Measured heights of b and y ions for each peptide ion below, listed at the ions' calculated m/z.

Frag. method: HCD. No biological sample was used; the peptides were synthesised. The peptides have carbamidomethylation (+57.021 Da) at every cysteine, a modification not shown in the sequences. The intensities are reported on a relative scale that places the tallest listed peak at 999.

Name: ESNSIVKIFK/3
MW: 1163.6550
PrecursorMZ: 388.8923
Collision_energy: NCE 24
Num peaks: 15
147.113 220 y1
204.136 10 y3++
217.082 10 b2
268.184 440 y4++
294.181 300 y2
317.718 719 y5++
374.260 460 y6++
407.265 420 y3
417.776 999 y7++
474.797 669 y8++
518.313 519 y9++
535.360 350 y4
634.429 470 y5
747.513 100 y6
834.545 70 y7

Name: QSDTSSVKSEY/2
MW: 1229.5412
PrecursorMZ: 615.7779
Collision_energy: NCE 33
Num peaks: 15
182.081 999 y1
216.098 240 b2
331.125 120 b3
398.156 110 y3
432.173 80 b4
508.233 130 y9++
525.241 170 b10++
526.251 979 y4
625.319 310 y5
712.351 549 y6
799.383 559 y7
900.431 190 y8
1015.458 290 y9
1049.475 90 b10
1102.490 210 y10

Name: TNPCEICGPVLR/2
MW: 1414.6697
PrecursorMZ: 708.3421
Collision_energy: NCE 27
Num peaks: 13
175.119 10 y1
216.098 60 b2
541.346 50 y5
552.270 10 y9++
600.797 999 y10++
602.224 10 b5
657.818 20 y11++
701.376 100 y6
715.308 10 b6
814.460 50 y7
943.503 60 y8
1103.534 30 y9
1200.586 110 y10

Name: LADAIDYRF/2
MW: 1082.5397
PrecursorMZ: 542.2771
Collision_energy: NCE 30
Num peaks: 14
166.086 90 y1
185.128 480 b2
300.155 400 b3
322.187 40 y2
357.184 20 y5++
371.193 180 b4
484.277 20 b5
485.251 609 y3
599.304 20 b6
600.278 500 y4
713.362 320 y5
784.399 320 y6
899.426 999 y7
970.463 390 y8

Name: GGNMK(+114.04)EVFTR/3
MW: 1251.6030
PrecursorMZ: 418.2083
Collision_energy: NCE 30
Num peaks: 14
115.050 150 b2
175.119 200 y1
212.121 50 y3++
229.093 190 b3
276.167 270 y2
360.134 90 b4
423.235 999 y3
447.246 40 y6++
512.766 40 y7++
522.303 410 y4
602.271 60 b5
651.346 390 y5
731.314 150 b6
893.484 50 y6

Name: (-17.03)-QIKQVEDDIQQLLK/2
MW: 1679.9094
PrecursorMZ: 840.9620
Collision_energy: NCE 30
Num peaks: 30
147.113 390 y1
225.123 20 b2
260.197 529 y2
353.218 500 b3
373.281 300 y3
470.225 40 b8++
481.277 739 b4
501.340 330 y4
526.767 70 b9++
580.345 599 b5
590.796 100 b10++
629.398 290 y5
654.825 260 b11++
664.856 60 y11++
709.388 210 b6
711.367 140 b12++
728.904 609 y12++
742.482 300 y6
824.415 240 b7
857.509 330 y7
939.442 250 b8
972.536 490 y8
1052.526 160 b9
1101.579 999 y9
1180.584 150 b10
1200.647 889 y10
1308.643 160 b11
1328.706 360 y11
1421.727 120 b12
1534.811 60 b13

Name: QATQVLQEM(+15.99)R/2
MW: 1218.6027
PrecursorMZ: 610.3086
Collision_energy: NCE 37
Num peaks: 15
175.119 333 y1
200.103 470 b2
301.151 450 b3
322.154 294 y2
346.673 20 y5++
429.209 78 b4
451.197 255 y3
528.278 20 b5
579.255 588 y4
641.362 39 b6
692.340 999 y5
791.408 470 y6
919.467 176 y7
1020.514 235 y8
1091.551 59 y9

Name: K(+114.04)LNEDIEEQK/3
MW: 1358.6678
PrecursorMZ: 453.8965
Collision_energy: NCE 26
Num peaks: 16
147.113 100 y1
275.171 100 y2
300.161 40 b4++
323.674 80 y5++
356.229 210 b2
357.674 120 b5++
404.214 200 y3
470.272 160 b3
533.257 999 y4
599.315 200 b4
646.341 340 y5
714.342 789 b5
761.368 200 y6
827.426 90 b6
890.410 90 y7
956.468 30 b7

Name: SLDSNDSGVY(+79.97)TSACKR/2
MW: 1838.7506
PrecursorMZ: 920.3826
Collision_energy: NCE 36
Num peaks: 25
175.119 390 y1
201.123 400 b2
303.214 140 y2
316.150 360 b3
403.182 80 b4
463.245 260 y3
532.733 20 y8++
534.282 240 y4
561.244 140 y9++
604.760 160 y10++
621.314 380 y5
632.252 70 b6
662.274 60 y11++
719.284 40 b7
722.361 629 y6
762.811 70 y13++
776.306 20 b8
820.325 60 y14++
965.391 999 y7
1064.459 310 y8
1121.481 849 y9
1208.513 659 y10
1323.540 240 y11
1437.583 70 y12
1524.615 40 y13

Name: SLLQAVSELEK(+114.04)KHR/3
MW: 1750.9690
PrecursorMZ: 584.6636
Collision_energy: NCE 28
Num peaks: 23
175.119 40 y1
201.123 340 b2
312.178 70 y2
314.207 70 b3
341.709 10 y4++
440.273 20 y3
442.266 10 b4
462.772 10 y6++
513.303 20 b5
527.294 20 y7++
570.810 170 y8++
620.344 240 y9++
655.862 709 y10++
656.859 90 b11++
682.411 30 y4
719.892 719 y11++
776.434 999 y12++
811.453 40 y5
924.537 20 y6
1053.580 20 y7
1140.612 60 y8
1239.680 20 y9
1310.718 10 y10

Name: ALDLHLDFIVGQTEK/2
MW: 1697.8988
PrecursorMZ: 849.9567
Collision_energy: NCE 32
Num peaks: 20
147.113 260 y1
185.128 180 b2
276.155 150 y2
300.155 749 b3
377.203 330 y3
550.298 679 b5
562.283 709 y5
643.841 430 y11++
661.352 370 y6
663.382 290 b6
700.383 220 y12++
757.896 200 y13++
778.409 270 b7
921.504 430 y8
1036.531 739 y9
1038.562 559 b9
1137.630 320 b10
1149.615 999 y10
1194.652 150 b11
1286.674 490 y11

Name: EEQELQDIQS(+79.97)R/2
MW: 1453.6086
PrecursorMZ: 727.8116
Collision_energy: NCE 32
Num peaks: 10
175.119 480 y1
259.092 390 b2
342.117 380 y2
387.151 669 b3
470.176 200 y3
516.194 480 b4
583.260 470 y4
698.287 899 y5
939.430 999 y7
1068.472 280 y8